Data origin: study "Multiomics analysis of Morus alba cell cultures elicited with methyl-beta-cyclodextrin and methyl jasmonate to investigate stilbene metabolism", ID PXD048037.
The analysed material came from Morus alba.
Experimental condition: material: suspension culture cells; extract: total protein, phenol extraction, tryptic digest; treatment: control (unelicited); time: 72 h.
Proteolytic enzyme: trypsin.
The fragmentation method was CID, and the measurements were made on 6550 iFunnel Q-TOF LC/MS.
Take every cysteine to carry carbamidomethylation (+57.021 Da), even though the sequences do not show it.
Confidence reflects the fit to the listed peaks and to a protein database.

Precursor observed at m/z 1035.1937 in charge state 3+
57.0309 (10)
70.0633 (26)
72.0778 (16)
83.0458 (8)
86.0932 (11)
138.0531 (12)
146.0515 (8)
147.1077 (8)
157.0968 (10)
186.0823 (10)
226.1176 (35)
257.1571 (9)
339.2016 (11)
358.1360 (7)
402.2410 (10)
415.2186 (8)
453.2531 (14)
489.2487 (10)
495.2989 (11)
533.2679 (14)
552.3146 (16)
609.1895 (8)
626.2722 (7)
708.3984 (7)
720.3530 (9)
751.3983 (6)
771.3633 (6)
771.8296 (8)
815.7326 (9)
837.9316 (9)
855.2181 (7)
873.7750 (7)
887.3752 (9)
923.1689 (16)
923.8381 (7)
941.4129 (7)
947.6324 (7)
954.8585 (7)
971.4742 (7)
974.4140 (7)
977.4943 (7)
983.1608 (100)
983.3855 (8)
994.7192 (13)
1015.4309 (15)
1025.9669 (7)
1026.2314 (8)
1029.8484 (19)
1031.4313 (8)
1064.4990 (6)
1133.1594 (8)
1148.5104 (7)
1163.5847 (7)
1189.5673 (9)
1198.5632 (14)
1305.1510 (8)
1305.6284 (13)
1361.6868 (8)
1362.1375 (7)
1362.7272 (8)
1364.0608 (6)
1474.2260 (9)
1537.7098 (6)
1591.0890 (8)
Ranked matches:
1) GVPQINVCFDIDANGILNVSAEDKTTGQK - 90%
PTMs: only the fixed ones | Calculated mass: 3102.5292 Da | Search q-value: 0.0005 | Measured neutral mass: 3102.559 Da | Residues whose order the peaks leave open: G1-V2, P3-Q4, N6-V7, C8-A13, N14-N18, V19-S20, A21-K29
Assignments: P immonium at 70.06 | b2 at 157.10 | y9++ at 489.25 | b5 at 495.30 | b7 at 708.40 | y16++ at 837.93 | y9 at 977.49 | y11 at 1163.58 | y22-H2O++ at 1189.57 | y22++ at 1198.56 | y24++ at 1305.15 | y25++ at 1361.69 | y27++ at 1474.23